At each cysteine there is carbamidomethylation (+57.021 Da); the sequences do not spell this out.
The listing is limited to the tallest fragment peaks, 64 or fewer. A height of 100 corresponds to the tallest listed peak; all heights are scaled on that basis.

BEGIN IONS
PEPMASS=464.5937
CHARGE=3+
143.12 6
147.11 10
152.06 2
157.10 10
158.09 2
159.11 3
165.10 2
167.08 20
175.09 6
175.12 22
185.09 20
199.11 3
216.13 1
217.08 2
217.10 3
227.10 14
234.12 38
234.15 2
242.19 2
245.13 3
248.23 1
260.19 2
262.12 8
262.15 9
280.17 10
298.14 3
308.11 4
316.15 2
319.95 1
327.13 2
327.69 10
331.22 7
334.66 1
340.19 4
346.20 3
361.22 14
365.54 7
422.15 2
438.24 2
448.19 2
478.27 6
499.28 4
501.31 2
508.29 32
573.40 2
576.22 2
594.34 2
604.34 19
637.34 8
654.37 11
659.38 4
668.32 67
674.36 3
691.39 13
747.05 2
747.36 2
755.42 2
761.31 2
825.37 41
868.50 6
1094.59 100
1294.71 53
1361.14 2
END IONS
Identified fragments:
- y1, 175.12
- y2, 331.22
- y5, 654.37
- y5++, 327.69
- y7, 868.50
- y8++, 499.28
- y9, 1094.59
- y9+++, 365.54
- y10++, 604.34
- y11, 1294.71
- b2, 185.09
- y1-NH3, 158.09
- b2-H2O, 167.08
- b3-H2O, 280.17
- a2, 157.10
- int TP, 199.11
- int PE, 227.10
- int LPE, 340.19
Putative IDs:
* PSLPELTPPERR, confident, 99%
Modified residues: none | Calculated monoisotopic mass: 1390.7569 Da | Mass error: +1.7 ppm | Backbone bonds with an ion: 8 of 11 | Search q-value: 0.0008 | From protein: Acyl-CoA dehydrogenase family member 11 (acds-10, O01590) | Position in protein: 335-346 | Precursor neutral mass: 1390.759 Da | Order not fixed by the main ion series: L6-T7, P8-E10

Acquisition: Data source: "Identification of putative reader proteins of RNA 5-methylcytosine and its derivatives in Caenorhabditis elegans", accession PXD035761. Sample species: Caenorhabditis elegans. Sample details: material: whole worm lysate, RNA bait pulldown; time: gravid adult; medium: NGM plates with E. coli HB101. Digestion protease: trypsin. The instrument in this experiment was Q Exactive. Fragment peaks have been charge-reduced to 1+ wherever their charge could be determined.